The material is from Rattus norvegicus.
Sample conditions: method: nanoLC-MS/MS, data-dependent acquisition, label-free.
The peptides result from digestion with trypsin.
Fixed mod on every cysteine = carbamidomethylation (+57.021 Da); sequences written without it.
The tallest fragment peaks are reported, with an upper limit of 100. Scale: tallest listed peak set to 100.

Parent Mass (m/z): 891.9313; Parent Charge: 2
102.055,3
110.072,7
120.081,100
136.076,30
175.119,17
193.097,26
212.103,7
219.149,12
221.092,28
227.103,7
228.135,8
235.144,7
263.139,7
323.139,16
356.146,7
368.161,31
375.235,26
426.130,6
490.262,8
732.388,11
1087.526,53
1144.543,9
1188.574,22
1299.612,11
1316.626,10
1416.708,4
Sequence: GYFVQTPEELQ[Deamidated]DSLR (fairly confident)
PTMs: deamidation on Q11; Calculated mass: 1781.8472 Da; Mass error: +0.5 ppm; Intensity explained: 84%; Backbone bonds with an ion: 9 of 14; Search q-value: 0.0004; Neutral mass: 1781.848 Da
What each peak is:
mz,ion
175.119,y1
375.235,y3
490.262,y4
732.388,y6
1087.526,y9
1188.574,y10
1316.626,y11
221.092,b2
368.161,b3
1299.612,y11-NH3
193.097,a2
227.103,int PE
228.135,int VQ
356.146,int PEE
102.055,immonium E
120.081,immonium F
136.076,immonium Y